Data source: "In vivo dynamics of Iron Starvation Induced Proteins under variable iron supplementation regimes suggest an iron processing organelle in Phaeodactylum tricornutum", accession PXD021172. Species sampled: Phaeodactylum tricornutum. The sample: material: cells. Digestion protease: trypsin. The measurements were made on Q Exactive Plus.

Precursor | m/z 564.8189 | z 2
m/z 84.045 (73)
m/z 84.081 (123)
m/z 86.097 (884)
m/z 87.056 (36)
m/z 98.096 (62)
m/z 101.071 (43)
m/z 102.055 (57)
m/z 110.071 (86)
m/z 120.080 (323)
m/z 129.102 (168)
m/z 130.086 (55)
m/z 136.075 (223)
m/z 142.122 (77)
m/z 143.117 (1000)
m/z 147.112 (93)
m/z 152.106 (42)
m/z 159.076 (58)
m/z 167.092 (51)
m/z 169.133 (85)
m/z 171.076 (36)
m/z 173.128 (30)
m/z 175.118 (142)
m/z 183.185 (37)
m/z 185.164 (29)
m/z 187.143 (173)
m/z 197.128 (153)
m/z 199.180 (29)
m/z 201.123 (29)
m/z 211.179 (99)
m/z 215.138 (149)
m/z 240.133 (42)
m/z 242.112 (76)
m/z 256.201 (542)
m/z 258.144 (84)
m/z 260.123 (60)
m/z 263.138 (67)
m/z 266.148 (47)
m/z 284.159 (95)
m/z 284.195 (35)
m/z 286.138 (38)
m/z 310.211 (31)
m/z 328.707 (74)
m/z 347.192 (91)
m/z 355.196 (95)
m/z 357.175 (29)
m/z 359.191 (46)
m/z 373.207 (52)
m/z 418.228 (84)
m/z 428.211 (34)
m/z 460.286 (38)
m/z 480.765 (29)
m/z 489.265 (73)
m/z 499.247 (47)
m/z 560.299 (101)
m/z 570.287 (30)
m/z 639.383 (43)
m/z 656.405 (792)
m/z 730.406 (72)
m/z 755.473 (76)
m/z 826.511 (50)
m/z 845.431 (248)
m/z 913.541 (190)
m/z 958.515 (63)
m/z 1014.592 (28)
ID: [Carbamidomethyl]-LIDGIAAAAEK (confidence 0.90)
Mods: carbamidomethylation on the N-terminus
Elemental formula: C49H85N13O17
Calculated mass: 1127.6186 Da
Backbone bonds with an ion: 8 of 10
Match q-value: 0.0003
Organism: Phaeodactylum tricornutum
Precursor neutral mass: 1127.623 Da
Annotation: 147.112 [y1], 347.192 [y3], 418.228 [y4], 489.265 [y5], 560.299 [y6], 730.406 [y8], 845.431 [y9], 958.515 [y10], 284.195 [b2], 129.102 [y1-H2O], 130.086 [y1-NH3], 258.144 [y2-H2O], 143.117 [a1], 256.201 [a2], 286.138 [int IDG], 357.175 [int DGIA], 84.045 [imm(E-H2O)], 84.081 [imm(K-NH3)], 86.097 [imm(L/I)], 102.055 [imm(E)]